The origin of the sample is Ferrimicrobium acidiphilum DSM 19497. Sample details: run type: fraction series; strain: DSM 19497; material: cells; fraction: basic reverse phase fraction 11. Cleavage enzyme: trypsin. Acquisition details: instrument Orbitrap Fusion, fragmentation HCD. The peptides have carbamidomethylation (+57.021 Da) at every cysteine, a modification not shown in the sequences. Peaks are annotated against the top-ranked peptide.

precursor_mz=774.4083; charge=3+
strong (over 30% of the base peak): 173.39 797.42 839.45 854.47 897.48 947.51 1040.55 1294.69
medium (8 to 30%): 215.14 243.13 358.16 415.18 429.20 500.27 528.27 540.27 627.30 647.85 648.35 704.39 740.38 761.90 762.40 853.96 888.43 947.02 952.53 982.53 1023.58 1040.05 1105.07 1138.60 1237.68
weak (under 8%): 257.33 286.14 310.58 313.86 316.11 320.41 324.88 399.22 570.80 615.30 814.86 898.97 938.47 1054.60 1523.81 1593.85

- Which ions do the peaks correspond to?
  y5+ 540.27; y6+ 627.30; y7+ 740.38; y8+ 839.45; y9+ 952.53; y10+ 1023.58; y11+ 1138.60; y13+ 1294.69; y13++ 647.85; y14++ 704.39; y15++ 761.90; y16+ 1593.85; y16++ 797.42; y17++ 853.96; y18++ 897.48; y19++ 947.02; y20++ 982.53; y21++ 1040.05; b2+ 243.13; b3+ 358.16; b4+ 429.20; b5+ 528.27; b6+ 615.30; a2+ 215.14; a5+ 500.27; int DAV 286.14; int EDA 316.11; int VDAI 399.22; int EDAV 415.18; y13++ iso1 648.35; y15++ iso1 762.40; y17++ iso1 854.47; y19++ iso1 947.51; y21++ iso1 1040.55

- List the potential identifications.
  LEDAVSLADIGVDAIVLSNHGGR (0.99)

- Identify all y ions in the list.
  y5, y6, y7, y8, y9, y10, y11, y13, y14, y15, y16, y17, y18, y19, y20 and y21.